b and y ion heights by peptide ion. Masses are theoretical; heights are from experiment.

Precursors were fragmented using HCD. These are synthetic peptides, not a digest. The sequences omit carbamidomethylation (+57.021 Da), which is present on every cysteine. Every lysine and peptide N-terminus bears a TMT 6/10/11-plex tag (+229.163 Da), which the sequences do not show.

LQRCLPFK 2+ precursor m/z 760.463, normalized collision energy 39
343.2543 : 38 = b1; 376.2757 : 67 = y1; 394.2260 : 3 = b4^2; 450.7680 : 4 = b5^2; 471.3128 : 28 = b2; 499.2943 : 2 = b6^2; 523.3442 : 12 = y2; 525.3100 : 4 = y6^2; 572.8286 : 3 = b7^2; 589.3393 : 5 = y7^2
620.3969 : 100 = y3; 627.4139 : 24 = b3; 733.4810 : 24 = y4; 787.4446 : 8 = b4; 893.5116 : 14 = y5; 900.5287 : 14 = b5; 1049.6128 : 3 = y6; 1144.6499 : 5 = b7; 1177.6713 : 2 = y7

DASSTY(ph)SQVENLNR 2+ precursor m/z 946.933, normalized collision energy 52
175.1190 : 47 = y1; 289.1619 : 11 = y2; 345.1971 : 100 = b1; 402.2459 : 5 = y3; 416.2343 : 33 = b2; 503.2663 : 30 = b3; 516.2889 : 10 = y4; 590.2983 : 21 = b4; 645.3315 : 7 = y5; 691.3460 : 19 = b5
744.3999 : 1 = y6; 934.3757 : 2 = b6; 959.4905 : 1 = y8

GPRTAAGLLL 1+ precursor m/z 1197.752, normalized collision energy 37
287.1917 : 100 = b1; 384.2444 : 10 = b2; 540.3455 : 73 = b3; 641.3932 : 15 = b4; 712.4304 : 19 = b5; 783.4675 : 17 = b6; 840.4889 : 25 = b7; 911.5673 : 60 = y9; 953.5730 : 33 = b8; 1066.6571 : 50 = b9

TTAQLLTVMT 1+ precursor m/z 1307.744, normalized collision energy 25
331.2179 : 5 = b1; 432.2656 : 7 = b2; 503.3027 : 13 = b3; 631.3613 : 31 = b4; 744.4453 : 63 = b5; 805.4488 : 1 = y7; 857.5294 : 100 = b6; 958.5771 : 86 = b7; 1057.6455 : 99 = b8; 1188.6859 : 75 = b9

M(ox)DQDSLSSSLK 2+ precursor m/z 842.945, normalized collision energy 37
376.2757 : 100 = y1; 377.2056 : 14 = b1; 489.3598 : 34 = y2; 492.2325 : 15 = b2; 576.3918 : 39 = y3; 620.2911 : 3 = b3; 663.4238 : 45 = y4; 735.3181 : 16 = b4; 750.4559 : 64 = y5; 822.3501 : 6 = b5
863.5400 : 27 = y6; 935.4341 : 5 = b6; 950.5720 : 95 = y7; 1022.4662 : 4 = b7; 1065.5989 : 24 = y8; 1109.4982 : 2 = b8; 1193.6575 : 39 = y9; 1196.5303 : 2 = b9; 1308.6844 : 27 = y10